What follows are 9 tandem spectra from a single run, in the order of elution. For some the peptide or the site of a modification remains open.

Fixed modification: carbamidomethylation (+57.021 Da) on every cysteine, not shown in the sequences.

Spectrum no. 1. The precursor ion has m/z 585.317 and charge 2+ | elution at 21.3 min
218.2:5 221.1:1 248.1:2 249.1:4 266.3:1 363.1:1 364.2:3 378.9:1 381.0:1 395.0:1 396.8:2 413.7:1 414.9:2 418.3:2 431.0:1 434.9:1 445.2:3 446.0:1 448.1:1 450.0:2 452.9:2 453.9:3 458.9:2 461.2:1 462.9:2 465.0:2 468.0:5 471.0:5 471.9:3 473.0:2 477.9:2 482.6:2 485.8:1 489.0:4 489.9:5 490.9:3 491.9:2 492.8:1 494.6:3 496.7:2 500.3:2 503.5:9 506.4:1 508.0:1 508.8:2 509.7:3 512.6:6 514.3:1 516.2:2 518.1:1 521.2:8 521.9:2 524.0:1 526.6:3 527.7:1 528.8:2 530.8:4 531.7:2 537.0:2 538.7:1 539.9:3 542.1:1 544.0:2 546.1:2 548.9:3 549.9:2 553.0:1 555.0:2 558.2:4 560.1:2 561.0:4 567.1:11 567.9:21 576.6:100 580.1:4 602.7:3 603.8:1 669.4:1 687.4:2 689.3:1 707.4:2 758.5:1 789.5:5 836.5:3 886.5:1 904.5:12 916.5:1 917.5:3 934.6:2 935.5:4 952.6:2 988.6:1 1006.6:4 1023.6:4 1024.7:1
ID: QHDTKDKVAK, 90%
Modified residues: none
Explained intensity: 43%
Cleavages seen: 4 of 9
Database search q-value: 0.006
Peak labels: 576.6 is parent-H2O^2, 904.5 is y8, 503.5 is b9-H2O^2, 789.5 is y7, 218.2 is y2, 1006.6 is b9-NH3, 935.5 is b8-NH3, 249.1 is b2-NH3, 445.2 is y4, 364.2 is b3-NH3, 836.5 is b7-NH3, 707.4 is b6-H2O, 248.1 is b2-H2O, 446.0 is y4+i

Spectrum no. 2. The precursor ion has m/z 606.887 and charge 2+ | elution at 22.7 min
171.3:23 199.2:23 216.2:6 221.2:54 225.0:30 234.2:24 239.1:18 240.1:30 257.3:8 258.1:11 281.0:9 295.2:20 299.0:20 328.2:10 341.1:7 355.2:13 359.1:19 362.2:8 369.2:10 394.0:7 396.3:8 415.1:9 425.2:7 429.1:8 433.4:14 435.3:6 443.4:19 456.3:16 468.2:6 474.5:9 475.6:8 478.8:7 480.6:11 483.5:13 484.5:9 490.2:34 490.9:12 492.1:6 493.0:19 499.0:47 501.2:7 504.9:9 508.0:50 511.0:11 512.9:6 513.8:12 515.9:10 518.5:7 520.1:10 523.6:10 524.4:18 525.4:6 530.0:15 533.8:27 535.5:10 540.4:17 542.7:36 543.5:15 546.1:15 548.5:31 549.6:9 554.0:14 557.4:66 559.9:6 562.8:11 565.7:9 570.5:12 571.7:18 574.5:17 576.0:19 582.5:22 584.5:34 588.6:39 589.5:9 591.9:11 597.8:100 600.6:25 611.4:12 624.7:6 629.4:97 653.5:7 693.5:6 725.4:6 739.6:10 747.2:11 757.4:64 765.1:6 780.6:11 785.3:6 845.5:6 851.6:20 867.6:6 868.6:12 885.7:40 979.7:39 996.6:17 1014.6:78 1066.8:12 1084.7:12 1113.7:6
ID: VVEKKPVAKSK, 99%
Modified residues: none
Explained intensity: 43%
Cleavages seen: 9 of 10
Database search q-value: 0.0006
Peak labels: 597.8 is parent-H2O^2, 629.4 is y6, 1014.6 is y9, 557.4 is y10^2, 757.4 is y7, 508.0 is y9^2, 885.7 is y8, 979.7 is b9, 584.5 is b5, 234.2 is y2, 171.3 is a2, 199.2 is b2, 851.6 is b8, 443.4 is y8^2, 456.3 is b4, 433.4 is y4, 868.6 is y8-NH3, 1066.8 is b10, 611.4 is y6-H2O, 780.6 is b7, 328.2 is b3, 362.2 is y3, 653.5 is a6, 1113.7 is y10, 216.2 is y2-H2O, 867.6 is y8-H2O

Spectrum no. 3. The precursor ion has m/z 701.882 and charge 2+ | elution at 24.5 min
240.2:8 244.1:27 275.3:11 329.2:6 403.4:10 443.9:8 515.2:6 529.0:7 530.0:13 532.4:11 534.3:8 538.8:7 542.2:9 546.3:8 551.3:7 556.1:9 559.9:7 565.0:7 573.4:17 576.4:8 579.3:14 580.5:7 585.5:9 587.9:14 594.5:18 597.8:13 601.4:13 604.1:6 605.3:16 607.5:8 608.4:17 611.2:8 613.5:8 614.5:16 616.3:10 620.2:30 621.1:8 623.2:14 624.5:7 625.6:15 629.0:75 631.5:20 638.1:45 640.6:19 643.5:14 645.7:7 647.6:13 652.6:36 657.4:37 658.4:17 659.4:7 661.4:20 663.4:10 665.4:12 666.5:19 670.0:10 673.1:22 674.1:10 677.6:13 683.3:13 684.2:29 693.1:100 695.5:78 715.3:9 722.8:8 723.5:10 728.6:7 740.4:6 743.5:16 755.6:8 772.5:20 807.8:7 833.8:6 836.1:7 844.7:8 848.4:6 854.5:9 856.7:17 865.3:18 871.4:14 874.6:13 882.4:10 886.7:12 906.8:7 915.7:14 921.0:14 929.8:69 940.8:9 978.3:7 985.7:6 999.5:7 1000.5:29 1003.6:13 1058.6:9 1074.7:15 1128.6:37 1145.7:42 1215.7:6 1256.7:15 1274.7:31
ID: NCKNRVVQSGIK, 90%
Modified residues: only the fixed ones
Explained intensity: 25%
Cleavages seen: 8 of 11
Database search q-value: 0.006
Peak labels: 693.1 is parent-H2O^2, 629.0 is b11^2, 1128.6 is y10, 1000.5 is y9, 673.1 is b5, 631.5 is y6, 772.5 is b6, 1256.7 is b11, 871.4 is b7, 886.7 is y8, 532.4 is y5, 674.1 is b5+i, 854.5 is b7-NH3, 443.9 is y8^2, 999.5 is b8, 565.0 is y10^2, 515.2 is y5-NH3

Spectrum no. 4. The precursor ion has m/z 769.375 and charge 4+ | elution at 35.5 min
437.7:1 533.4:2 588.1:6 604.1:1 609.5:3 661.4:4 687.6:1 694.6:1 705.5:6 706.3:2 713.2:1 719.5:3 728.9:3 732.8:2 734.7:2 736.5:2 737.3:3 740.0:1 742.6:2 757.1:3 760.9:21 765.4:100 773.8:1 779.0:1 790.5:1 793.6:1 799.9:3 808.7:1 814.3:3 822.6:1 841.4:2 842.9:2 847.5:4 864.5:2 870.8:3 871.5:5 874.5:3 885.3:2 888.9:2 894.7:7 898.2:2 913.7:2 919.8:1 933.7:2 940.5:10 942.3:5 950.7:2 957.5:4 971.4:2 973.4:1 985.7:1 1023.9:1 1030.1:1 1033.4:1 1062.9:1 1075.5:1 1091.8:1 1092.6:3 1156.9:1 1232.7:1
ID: no reliable match

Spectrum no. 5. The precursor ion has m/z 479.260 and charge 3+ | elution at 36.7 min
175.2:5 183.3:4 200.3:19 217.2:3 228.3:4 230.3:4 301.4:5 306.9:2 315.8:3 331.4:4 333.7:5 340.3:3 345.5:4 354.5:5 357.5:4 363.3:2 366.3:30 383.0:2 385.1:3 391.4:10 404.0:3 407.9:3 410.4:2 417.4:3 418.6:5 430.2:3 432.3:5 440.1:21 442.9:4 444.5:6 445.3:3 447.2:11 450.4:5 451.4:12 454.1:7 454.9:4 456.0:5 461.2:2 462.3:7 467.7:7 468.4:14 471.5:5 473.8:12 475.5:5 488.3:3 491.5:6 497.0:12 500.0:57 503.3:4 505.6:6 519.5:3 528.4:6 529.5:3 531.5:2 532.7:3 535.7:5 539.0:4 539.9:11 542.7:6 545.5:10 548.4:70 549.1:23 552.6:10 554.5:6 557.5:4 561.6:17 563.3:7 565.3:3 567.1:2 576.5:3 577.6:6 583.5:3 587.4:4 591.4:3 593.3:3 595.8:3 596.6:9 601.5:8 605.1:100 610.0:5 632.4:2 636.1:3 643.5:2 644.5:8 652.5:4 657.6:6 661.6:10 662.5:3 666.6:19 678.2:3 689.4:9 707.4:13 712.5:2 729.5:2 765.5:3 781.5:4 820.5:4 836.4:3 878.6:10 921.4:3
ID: NLSENPHVKLER, 99%
Modified residues: none
Explained intensity: 30%
Cleavages seen: 10 of 11
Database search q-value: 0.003
Peak labels: 605.1 is y10^2, 440.1 is y7^2, 200.3 is a2, 561.6 is y9^2, 497.0 is y8^2, 552.6 is y9-H2O^2, 545.5 is y4, 878.6 is y7, 661.6 is y11^2, 391.4 is y6^2, 644.5 is y5, 175.2 is y1, 228.3 is b2, 781.5 is y6, 417.4 is y3

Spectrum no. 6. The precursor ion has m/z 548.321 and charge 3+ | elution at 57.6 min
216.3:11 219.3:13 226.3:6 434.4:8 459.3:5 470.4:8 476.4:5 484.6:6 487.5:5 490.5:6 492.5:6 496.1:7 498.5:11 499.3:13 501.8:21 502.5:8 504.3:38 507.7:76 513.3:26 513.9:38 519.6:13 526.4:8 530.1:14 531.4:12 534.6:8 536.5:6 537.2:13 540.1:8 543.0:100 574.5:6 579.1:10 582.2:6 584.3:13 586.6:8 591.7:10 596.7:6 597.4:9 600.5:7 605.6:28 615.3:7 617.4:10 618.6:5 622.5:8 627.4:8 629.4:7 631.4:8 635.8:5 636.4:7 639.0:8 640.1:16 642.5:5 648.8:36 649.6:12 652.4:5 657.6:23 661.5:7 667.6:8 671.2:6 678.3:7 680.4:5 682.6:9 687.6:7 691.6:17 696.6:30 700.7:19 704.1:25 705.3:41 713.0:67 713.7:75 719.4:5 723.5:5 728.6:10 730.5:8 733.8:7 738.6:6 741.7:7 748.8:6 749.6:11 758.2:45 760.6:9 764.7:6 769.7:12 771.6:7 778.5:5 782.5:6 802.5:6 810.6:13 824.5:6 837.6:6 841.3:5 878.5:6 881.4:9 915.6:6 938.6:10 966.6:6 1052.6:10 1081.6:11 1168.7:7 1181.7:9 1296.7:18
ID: DENGALIRVISKLSK, 55%
Peak labels: 705.3 is b13^2, 648.8 is b12^2, 696.6 is b13-H2O^2, 605.6 is y11-H2O^2, 1296.7 is b12, 640.1 is b12-H2O^2, 1081.6 is b10, 579.1 is y10^2, 1168.7 is b11, 764.7 is y14^2, 582.2 is b6-H2O

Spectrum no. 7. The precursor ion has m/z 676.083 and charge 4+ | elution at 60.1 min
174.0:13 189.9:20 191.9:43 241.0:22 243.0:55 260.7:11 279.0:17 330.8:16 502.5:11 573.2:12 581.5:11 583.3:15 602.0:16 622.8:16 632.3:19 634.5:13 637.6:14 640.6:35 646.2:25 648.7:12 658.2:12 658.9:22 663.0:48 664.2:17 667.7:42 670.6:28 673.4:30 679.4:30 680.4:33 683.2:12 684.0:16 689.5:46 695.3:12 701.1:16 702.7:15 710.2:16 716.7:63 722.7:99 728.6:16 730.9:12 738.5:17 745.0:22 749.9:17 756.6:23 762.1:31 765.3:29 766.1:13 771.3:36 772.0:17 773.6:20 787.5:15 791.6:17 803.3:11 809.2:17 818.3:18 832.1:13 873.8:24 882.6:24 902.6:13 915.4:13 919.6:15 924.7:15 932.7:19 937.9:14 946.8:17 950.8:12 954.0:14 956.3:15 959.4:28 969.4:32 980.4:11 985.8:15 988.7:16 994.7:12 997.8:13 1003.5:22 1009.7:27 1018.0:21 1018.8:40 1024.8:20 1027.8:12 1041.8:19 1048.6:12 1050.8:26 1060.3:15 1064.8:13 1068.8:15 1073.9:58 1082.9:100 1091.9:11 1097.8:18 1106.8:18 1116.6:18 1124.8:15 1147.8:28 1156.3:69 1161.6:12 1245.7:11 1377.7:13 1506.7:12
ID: no reliable match

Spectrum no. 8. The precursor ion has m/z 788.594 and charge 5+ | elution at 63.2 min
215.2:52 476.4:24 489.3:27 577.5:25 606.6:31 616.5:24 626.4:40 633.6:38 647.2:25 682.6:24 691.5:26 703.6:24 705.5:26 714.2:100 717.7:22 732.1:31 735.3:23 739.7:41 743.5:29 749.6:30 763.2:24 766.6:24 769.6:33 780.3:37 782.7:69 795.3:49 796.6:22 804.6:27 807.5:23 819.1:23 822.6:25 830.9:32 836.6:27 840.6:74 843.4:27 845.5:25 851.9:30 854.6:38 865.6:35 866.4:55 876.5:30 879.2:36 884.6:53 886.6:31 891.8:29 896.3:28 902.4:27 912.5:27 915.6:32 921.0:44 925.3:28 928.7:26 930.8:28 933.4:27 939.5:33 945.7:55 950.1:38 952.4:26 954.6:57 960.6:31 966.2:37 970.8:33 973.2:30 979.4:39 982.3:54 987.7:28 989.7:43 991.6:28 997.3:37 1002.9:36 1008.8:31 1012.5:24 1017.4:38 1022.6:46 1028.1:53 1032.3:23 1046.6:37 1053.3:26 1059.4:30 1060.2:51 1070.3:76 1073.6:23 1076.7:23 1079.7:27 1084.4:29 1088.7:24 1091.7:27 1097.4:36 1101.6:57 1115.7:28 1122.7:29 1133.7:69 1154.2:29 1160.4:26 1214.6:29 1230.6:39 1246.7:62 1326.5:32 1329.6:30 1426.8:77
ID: SMTCPSTGLNEEDLVHIGKVASSVPVENFTIHGGLSR, 90%
Modified residues: only the fixed ones
Explained intensity: 14%
Cleavages seen: 11 of 36
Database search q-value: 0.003
Peak labels: 1426.8 is y13, 840.6 is y8, 1101.6 is y10, 1028.1 is y20^2, 626.4 is y6, 1230.6 is y11, 886.6 is b16^2, 1329.6 is y12, 1154.2 is y33^3, 987.7 is y9, 489.3 is y5, 1160.4 is b11-H2O

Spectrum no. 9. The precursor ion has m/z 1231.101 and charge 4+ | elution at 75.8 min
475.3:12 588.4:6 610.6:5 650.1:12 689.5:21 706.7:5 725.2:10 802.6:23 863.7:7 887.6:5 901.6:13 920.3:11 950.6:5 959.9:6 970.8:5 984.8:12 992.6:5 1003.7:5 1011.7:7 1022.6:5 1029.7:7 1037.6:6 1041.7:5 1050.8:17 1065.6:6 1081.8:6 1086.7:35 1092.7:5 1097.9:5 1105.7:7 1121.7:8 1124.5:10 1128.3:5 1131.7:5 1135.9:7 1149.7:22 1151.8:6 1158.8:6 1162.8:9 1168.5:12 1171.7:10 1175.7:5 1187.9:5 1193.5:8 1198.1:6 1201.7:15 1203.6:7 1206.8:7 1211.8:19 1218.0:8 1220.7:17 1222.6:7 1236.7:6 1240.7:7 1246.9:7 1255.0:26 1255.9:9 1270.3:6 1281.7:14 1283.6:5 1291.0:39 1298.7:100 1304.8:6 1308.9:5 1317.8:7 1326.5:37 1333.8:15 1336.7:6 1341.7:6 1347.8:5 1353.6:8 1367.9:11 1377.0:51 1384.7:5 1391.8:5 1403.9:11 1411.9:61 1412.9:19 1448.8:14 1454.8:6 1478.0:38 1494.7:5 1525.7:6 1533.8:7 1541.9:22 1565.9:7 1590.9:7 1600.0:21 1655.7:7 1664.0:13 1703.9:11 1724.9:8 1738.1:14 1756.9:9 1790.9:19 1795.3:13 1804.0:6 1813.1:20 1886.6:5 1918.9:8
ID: unassigned

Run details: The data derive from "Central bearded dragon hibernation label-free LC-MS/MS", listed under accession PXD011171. Organism(s): Pogona vitticeps. The study profiles transcriptome and proteome changes across the hibernation season in a reptile, the central bearded dragon. Brain, heart and skeletal muscle were taken from three male animals per time point; proteomics compared late hibernation with 2 months post-arousal using label-free quantification. The peptides come from proteins digested with trypsin. Data acquired on Orbitrap Fusion Lumos. Fragment m/z values are accurate only to about 0.5.